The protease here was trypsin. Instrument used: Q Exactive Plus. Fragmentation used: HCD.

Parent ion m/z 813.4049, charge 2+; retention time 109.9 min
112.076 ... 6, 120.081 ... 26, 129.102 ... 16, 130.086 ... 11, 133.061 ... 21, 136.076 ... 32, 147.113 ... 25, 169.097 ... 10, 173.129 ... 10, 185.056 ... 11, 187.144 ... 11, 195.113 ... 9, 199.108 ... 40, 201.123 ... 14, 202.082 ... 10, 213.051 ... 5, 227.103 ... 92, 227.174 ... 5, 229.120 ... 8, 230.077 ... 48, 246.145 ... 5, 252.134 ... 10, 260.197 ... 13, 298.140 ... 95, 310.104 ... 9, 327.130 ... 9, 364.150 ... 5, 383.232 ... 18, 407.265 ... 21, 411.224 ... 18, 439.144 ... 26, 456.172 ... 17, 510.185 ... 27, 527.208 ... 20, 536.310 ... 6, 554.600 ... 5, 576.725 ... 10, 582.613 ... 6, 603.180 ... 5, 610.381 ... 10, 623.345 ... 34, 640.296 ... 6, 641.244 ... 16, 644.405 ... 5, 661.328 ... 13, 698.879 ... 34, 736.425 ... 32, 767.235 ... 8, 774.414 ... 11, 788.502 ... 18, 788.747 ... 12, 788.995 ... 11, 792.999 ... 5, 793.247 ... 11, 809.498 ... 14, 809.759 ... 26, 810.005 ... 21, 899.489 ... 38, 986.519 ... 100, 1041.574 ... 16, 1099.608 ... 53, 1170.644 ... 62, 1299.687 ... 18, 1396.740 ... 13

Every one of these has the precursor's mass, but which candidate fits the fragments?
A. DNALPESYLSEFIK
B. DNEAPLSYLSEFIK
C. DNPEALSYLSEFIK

The answer is C. Ion matches (b and y): 12 for A, 14 for B and 18 for C.

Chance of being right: 99%
Assigned peaks:
| m/z | ion |
|---|---|
| 986.519 | y8 |
| 298.140 | int(PEA) |
| 227.103 | int(PE) |
| 1170.644 | y10 |
| 1099.608 | y9 |
| 230.077 | b2 |
| 199.108 | int(PE-CO) |
| 899.489 | y7 |
| 623.345 | y5 |
| 698.879 | y12++ |
| 136.076 | immonium Y |
| 736.425 | y6 |
| 510.185 | b5-NH3 |
| 120.081 | immonium F |
| 439.144 | b4-NH3 |
| 147.113 | y1 |
| 407.265 | y3 |
| 527.208 | b5 |
| 1299.687 | y11 |
| 411.224 | int(PEAL) |
| 456.172 | b4 |
| 129.102 | y1-H2O |
| 201.123 | int(LS) |
| 1396.740 | y12 |
| 260.197 | y2 |
| 130.086 | y1-NH3 |
| 173.129 | int(LS-CO) |
| 202.082 | a2 |
| 310.104 | b3-NH3 |
| 327.130 | b3 |
| 536.310 | y4 |
| 640.296 | b6 |
| 213.051 | b2-NH3 |
| 364.150 | int(SEF) |